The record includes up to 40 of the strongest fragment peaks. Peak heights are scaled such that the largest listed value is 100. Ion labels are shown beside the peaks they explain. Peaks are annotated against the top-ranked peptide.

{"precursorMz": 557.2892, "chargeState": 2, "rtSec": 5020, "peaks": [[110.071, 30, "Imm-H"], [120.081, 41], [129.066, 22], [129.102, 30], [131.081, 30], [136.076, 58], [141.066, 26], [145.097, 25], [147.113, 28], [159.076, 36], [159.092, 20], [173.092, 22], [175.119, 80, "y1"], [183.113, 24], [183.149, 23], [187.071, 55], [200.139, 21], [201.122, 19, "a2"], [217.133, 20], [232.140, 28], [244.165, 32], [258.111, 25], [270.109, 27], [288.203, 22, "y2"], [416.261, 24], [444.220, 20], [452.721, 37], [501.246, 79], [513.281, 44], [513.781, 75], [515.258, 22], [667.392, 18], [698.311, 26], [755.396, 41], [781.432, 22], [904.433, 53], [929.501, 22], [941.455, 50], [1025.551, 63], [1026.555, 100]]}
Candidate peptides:
* DLEHAM[Oxidation]LLR	55%
* other	45%
Precursor neutral mass: 1112.564 Da

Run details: The biological source of the sample is Mus musculus. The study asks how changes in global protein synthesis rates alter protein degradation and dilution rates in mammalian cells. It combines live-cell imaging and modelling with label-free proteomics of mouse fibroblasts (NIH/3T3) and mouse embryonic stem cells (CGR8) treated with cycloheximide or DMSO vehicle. The proteins underwent trypsin digestion. Peptides were fragmented with HCD and the spectra were recorded on Orbitrap Exploris 480.